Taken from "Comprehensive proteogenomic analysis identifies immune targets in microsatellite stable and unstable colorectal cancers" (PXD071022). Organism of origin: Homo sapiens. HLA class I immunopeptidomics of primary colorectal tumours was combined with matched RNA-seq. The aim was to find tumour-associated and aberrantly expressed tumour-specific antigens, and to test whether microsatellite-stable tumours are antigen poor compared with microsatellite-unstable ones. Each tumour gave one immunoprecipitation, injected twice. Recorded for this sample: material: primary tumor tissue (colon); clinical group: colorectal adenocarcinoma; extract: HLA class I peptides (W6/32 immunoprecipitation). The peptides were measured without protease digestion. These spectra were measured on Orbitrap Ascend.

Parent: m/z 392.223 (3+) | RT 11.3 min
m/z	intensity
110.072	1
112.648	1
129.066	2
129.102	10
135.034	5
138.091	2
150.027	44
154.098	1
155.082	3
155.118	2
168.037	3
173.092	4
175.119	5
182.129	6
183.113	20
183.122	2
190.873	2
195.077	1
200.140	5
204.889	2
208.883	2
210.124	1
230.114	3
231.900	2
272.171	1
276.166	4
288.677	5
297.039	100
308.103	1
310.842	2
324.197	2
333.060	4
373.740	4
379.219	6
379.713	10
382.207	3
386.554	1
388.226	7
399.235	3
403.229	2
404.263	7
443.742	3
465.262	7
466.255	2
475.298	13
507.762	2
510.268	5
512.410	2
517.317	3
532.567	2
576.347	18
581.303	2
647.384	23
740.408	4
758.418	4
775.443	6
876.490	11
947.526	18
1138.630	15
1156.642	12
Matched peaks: {"y1": 175.119, "y2": 276.166, "y3": 404.263, "y4": 475.298, "y5": 576.347, "y5++": 288.677, "y6": 647.384, "y6++": 324.197, "y7": 775.443, "y7++": 388.226, "y8": 876.490, "y9": 947.526, "y7-NH3": 758.418, "y7-H2O++": 379.219, "y7-NH3++": 379.713, "y9-H2O++": 465.262, "b2-H2O": 210.124, "b4-H2O": 382.207, "b5-H2O": 510.268, "b6-H2O": 581.303, "a2": 200.140}
Potential peptides:
1. QVATQATAKTR - almost certain, 99%
Elemental formula: C48H87N17O17
Monoisotopic mass: 1173.6466 Da
Share of listed intensity explained: 36%
Bonds covered: 9 of 10
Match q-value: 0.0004
Organism: Homo sapiens
Precursor neutral mass: 1173.647 Da
Stretches of unproven order: Q1-V2